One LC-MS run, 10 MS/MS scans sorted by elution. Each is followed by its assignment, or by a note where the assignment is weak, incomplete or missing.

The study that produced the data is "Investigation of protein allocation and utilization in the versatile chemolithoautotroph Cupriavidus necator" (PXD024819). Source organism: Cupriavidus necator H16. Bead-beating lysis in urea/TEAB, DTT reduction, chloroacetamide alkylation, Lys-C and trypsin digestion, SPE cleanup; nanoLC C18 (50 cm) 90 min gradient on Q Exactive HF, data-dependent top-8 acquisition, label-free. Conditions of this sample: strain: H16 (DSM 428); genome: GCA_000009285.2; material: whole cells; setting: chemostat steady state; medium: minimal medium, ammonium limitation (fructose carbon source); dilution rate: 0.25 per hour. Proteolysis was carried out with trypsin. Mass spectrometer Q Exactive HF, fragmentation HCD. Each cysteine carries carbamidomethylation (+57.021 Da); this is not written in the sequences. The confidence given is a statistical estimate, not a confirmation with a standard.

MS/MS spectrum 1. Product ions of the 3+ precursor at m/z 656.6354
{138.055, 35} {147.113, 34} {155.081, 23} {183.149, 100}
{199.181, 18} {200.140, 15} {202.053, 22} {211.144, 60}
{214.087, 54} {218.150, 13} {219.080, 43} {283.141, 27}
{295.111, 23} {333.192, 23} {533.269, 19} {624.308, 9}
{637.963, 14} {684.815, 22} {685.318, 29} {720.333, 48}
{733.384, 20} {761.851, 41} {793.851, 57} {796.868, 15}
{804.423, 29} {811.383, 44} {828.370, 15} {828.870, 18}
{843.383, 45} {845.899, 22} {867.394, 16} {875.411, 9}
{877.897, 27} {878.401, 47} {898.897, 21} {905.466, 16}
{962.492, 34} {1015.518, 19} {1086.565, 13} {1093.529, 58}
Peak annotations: 147.113 (y1 +K), 218.150 (y2 +A), 684.815 (y11 2+), 720.333 (y12 2+ +A), 793.851 (y13 2+ +M[Oxidation]), 843.383 (y14 2+ +V), 155.081 (b2 +GP), 283.141 (b3 +Q), 200.140 (y2-H2O), 761.851 (y13-CH4SO 2+), 811.383 (y14-CH4SO 2+), 898.897 (y15-NH3 2+), 685.318 (y11 2+ M+1)
Top candidate: GPQVM[Oxidation]AGYW[Dioxidation]NRPDETAK
Reliability: outside chance

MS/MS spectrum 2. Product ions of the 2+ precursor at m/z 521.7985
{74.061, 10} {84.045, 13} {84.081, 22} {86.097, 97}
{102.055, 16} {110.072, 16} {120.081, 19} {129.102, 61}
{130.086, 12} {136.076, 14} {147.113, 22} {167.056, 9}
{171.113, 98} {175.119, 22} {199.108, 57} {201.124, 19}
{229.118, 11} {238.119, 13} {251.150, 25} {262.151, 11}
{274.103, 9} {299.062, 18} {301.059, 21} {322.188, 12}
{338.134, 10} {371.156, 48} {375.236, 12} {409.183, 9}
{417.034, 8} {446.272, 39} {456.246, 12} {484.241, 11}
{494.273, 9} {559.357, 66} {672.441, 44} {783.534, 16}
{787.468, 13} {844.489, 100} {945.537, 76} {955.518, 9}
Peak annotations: 175.119 (y1 +R), 262.151 (y2 +S), 375.236 (y3 +I), 446.272 (y4 +A), 559.357 (y5 +L), 672.441 (y6 +I), 787.468 (y7 +D), 844.489 (y8 +G), 945.537 (y9 +T), 199.108 (b2 +PT), 371.156 (b4 +GD), 484.241 (b5 +I), 238.119 (b3-H2O), 171.113 (a2), 456.246 (a5), 201.124 (internal IS), 229.118 (internal DI), 274.103 (internal TGD), 74.061 (immonium T), 86.097 (immonium L/I)
Top candidate: PTGDILAISR
Reliability: secure
Mods: none
Chemical formula: C45H79N13O15

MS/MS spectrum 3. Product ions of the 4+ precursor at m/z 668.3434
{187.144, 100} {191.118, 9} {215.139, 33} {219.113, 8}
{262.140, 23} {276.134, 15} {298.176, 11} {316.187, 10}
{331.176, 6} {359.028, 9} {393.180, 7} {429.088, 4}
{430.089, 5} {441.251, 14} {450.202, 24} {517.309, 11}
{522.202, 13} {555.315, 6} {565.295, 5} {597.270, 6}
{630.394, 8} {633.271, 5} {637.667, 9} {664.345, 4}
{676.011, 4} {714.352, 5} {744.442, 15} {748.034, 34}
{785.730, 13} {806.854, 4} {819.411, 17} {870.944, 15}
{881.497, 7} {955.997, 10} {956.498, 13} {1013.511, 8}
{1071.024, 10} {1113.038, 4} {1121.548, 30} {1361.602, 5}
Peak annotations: 517.309 (y5), 630.394 (y6 +L), 744.442 (y7 +N), 881.497 (y8 +H), 441.251 (y8 2+), 870.944 (y16 2+), 955.997 (y18 2+ +GI), 637.667 (y18 3+), 1013.511 (y19 2+ +N[Deamidated]), 676.011 (y19 3+), 1071.024 (y20 2+ +D), 714.352 (y20 3+), 1121.548 (y21 2+ +T), 748.034 (y21 3+), 785.730 (y22 3+ +I), 819.411 (y23 3+ +T), 215.139 (b2 +TL), 316.187 (b3 +T), 1113.038 (y21-NH3 2+), 298.176 (b3-H2O), 187.144 (a2), 956.498 (y18 2+ M+1)
Top candidate: TLTITDN[Deamidated]GIGMSRDEAIHNLGTIAR
Reliability: probable
Mods: deamidation on N7
Chemical formula: C111H188N34O40S

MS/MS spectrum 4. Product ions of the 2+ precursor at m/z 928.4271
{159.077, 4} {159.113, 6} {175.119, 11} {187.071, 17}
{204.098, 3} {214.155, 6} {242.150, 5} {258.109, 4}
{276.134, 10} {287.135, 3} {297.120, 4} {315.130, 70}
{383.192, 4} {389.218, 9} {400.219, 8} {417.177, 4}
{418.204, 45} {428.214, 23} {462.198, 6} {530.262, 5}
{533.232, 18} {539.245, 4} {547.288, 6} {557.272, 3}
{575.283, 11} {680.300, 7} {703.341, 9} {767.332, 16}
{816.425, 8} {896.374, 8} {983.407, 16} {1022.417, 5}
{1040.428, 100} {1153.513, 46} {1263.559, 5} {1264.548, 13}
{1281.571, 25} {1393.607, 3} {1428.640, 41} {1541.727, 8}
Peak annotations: 175.119 (y1 +R), 418.204 (y3 +NE), 533.232 (y4 +N[Deamidated]), 680.300 (y5 +F), 767.332 (y6 +S), 896.374 (y7 +E), 983.407 (y8 +S), 1040.428 (y9 +G), 1153.513 (y10 +I), 1281.571 (y11 +Q), 1428.640 (y12 +F), 1541.727 (y13 +I), 187.071 (b2 +GE), 315.130 (b3 +Q), 428.214 (b4 +I), 575.283 (b5 +F), 703.341 (b6 +Q), 816.425 (b7 +I), 1022.417 (y9-H2O), 1263.559 (y11-H2O), 1264.548 (y11-NH3), 297.120 (b3-H2O), 557.272 (b5-H2O), 159.077 (a2), 287.135 (a3), 400.219 (a4), 547.288 (a5), 214.155 (internal QI-CO), 242.150 (internal QI), 258.109 (internal EQ), 276.134 (internal FQ), 389.218 (internal QIF)
Top candidate: GEQIFQIGSESFN[Deamidated]NER
Reliability: probable
Mods: deamidation on N13
Chemical formula: C79H118N22O30

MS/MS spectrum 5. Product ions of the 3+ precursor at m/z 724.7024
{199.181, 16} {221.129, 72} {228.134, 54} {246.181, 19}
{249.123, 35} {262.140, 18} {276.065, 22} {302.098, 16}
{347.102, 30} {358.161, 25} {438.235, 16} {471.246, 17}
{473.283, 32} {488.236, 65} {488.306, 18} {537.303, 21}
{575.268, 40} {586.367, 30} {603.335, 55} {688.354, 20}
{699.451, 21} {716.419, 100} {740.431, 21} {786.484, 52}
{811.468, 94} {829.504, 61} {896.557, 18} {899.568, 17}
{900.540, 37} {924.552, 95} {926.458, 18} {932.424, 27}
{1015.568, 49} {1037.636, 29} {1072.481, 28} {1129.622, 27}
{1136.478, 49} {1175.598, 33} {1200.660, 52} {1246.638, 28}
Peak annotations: 246.181 (y2 +VK), 488.306 (y4 +EI), 603.335 (y5 +D), 716.419 (y6 +I), 829.504 (y7 +L), 900.540 (y8 +A), 1015.568 (y9 +D), 1175.598 (y10 +C), 1246.638 (y11 +A), 228.134 (b3 +GAV), 926.458 (b10), 438.235 (b5-NH3), 537.303 (b6-NH3), 302.098 (internal N[Deamidated]DA), 347.102 (internal ACD), 358.161 (internal IDE), 471.246 (internal LIDE)
Top candidate: GAVLNVN[Deamidated]DAAACDALIDEIVK
Reliability: uncertain
Other contenders: GAVLN[Deamidated]VNDAAACDALIDEIVK (outside chance)

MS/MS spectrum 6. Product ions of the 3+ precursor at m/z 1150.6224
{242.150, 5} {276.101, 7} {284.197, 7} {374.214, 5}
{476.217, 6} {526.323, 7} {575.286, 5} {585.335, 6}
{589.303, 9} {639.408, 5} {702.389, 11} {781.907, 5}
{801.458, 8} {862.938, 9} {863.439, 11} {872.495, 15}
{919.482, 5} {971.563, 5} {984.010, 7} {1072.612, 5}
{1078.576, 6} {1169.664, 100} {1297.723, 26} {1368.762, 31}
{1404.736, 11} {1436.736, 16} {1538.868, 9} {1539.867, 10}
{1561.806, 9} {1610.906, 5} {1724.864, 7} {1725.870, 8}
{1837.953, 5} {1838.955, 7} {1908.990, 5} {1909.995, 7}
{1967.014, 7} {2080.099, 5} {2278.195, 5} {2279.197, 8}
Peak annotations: 374.214 (y3 +AQR), 589.303 (y5 +TN), 702.389 (y6 +I), 801.458 (y7 +V), 872.495 (y8 +A), 971.563 (y9 +V), 1072.612 (y10 +T), 1169.664 (y11 +P), 585.335 (y11 2+), 1297.723 (y12 +Q), 1368.762 (y13 +A), 1538.868 (y15 +GI), 1404.736 (y27 2+), 284.197 (b3 +LAV), 526.323 (b5 +LE), 639.408 (b6 +L), 1078.576 (b10), 1561.806 (b15), 1724.864 (b16 +Y), 862.938 (b16 2+), 1837.953 (b17 +L), 919.482 (b17 2+), 1908.990 (b18 +A), 2278.195 (b22), 242.150 (internal LAG), 863.439 (b16 2+ M+1), 1539.867 (y15 M+1), 1725.870 (b16 M+1), 1838.955 (b17 M+1), 1909.995 (b18 M+1), 2279.197 (b22 M+1)
Top candidate: LAVLELGMNHPGETVYLAGIAQPTVAVITNAQR as its M+3 isotope
Reliability: secure
Mods: none
Chemical formula: C153H252N42O46S

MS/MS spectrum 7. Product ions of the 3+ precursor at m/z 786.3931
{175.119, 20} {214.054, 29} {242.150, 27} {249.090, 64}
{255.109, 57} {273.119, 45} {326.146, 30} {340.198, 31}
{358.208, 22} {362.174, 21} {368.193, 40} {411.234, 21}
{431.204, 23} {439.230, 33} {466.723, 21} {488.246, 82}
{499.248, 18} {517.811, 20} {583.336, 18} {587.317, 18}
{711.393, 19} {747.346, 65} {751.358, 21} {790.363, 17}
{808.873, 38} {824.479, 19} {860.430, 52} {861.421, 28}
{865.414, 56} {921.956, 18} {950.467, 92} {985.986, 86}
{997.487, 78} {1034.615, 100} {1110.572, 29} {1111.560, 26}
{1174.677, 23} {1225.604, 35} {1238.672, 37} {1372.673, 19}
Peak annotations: 175.119 (y1 +R), 488.246 (y4 +PSE), 587.317 (y5 +V), 747.346 (y6 +C), 860.430 (y7 +L), 997.487 (y8 +H), 499.248 (y8 2+), 1110.572 (y9 +I), 1225.604 (y10 +D), 1372.673 (y11 +F), 751.358 (y12 2+ +E), 808.873 (y13 2+ +D), 865.414 (y14 2+ +L), 921.956 (y15 2+ +L), 950.467 (y16 2+ +G), 985.986 (y17 2+ +A), 273.119 (b4), 255.109 (b4-H2O), 368.193 (b5-H2O), 439.230 (b6-H2O), 242.150 (internal IAG)
Top candidate: GGGTIAGLLDEFDIHLCVPSER as its M+1 isotope
Reliability: secure
Mods: only the fixed ones
Chemical formula: C102H162N28O34S

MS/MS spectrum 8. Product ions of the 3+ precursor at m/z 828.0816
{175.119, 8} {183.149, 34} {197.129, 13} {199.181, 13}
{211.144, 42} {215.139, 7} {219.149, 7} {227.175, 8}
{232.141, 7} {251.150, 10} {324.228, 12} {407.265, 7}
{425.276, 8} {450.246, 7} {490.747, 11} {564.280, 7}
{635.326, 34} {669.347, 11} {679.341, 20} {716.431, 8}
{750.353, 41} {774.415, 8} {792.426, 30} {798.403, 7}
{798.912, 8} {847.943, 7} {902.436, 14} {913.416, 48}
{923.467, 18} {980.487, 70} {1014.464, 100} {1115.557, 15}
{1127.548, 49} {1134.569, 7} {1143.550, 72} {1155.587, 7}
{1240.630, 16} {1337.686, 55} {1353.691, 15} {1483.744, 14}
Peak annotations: 175.119 (y1 +R), 232.141 (y2 +G), 450.246 (y4 +FA), 635.326 (y6 +AN), 750.353 (y7 +D), 913.416 (y8 +Y), 1014.464 (y9 +T), 1127.548 (y10 +I), 1240.630 (y11 +L), 1337.686 (y12 +P), 669.347 (y12 2+), 1115.557 (y20 2+), 251.150 (b2 +HL), 679.341 (b6), 792.426 (b7 +L), 923.467 (b8 +M), 980.487 (b9 +G), 490.747 (b9 2+), 1143.550 (b10 +Y), 1353.691 (b12 +PL), 774.415 (b7-H2O), 183.149 (internal PL-CO), 197.129 (internal IT-H2O), 199.181 (internal LI-CO), 211.144 (internal PL), 215.139 (internal IT), 227.175 (internal LI), 324.228 (internal PLI), 425.276 (internal PLIT)
Top candidate: HLALEDLMGYPLITYDANFAGR as its M+2 isotope
Reliability: secure
Mods: none
Chemical formula: C113H170N28O33S

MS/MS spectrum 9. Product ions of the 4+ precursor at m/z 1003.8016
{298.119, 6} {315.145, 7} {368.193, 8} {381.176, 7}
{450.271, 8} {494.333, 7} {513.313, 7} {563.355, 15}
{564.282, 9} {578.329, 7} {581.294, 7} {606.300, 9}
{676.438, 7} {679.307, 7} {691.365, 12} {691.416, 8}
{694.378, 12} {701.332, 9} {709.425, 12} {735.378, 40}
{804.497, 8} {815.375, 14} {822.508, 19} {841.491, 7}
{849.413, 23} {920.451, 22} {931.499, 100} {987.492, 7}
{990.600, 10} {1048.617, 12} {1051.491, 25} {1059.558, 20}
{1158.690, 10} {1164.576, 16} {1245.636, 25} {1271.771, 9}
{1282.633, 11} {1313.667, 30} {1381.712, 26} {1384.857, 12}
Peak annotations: 735.378 (y7), 368.193 (y7 2+), 931.499 (y9 +PV), 1059.558 (y10 +Q), 1245.636 (y11 +W), 1313.667 (y25 2+), 709.425 (b7), 822.508 (b8 +L), 990.600 (b10 +PA), 1158.690 (b12 +PA), 1271.771 (b13 +L), 1384.857 (b14 +L), 564.282 (y5-NH3), 578.329 (b6-H2O), 691.416 (b7-H2O), 804.497 (b8-H2O), 315.145 (internal WQ), 381.176 (internal PPAD), 450.271 (internal PAPAL), 494.333 (internal PVALL), 563.355 (internal PAPALL), 581.294 (internal PPADTV)
Top candidate: LSQPVALLPAPALLPPADTVLGPSFEAVWQPVPGATAYR as its M+2 isotope
Reliability: probable
Mods: none
Chemical formula: C189H293N45O51

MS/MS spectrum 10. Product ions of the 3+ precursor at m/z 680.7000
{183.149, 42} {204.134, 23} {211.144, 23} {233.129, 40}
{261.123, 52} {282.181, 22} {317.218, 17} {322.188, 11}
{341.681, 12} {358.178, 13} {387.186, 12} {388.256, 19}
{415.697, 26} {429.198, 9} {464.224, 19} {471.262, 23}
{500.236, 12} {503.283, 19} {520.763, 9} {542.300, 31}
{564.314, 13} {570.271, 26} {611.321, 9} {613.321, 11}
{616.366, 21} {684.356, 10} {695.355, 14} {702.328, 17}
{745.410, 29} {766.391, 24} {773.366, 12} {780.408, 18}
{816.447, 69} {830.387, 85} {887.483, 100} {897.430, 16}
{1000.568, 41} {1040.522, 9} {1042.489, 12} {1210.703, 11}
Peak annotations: 204.134 (y2 +GK), 317.218 (y3 +L), 388.256 (y4 +A), 503.283 (y5 +D), 616.366 (y6 +I), 745.410 (y7 +E), 816.447 (y8 +A), 887.483 (y9 +A), 1000.568 (y10 +L), 1210.703 (y12 +PL), 261.123 (b2 +[Delta:H(2)C(2)]-YA), 358.178 (b3 +P), 471.262 (b4 +I), 542.300 (b5 +A), 702.328 (b6 +C), 773.366 (b7 +A), 830.387 (b8 +G), 1040.522 (b10 +PL), 233.129 (a2), 183.149 (internal PI-CO), 211.144 (internal PI), 282.181 (internal API), 429.198 (internal AEID), 570.271 (internal PIACAG)
Top candidate: [Delta:H(2)C(2)]-YAPIACAGPLLAAEIDALGK
Reliability: probable
Mods: an acetaldehyde adduct on the N-terminus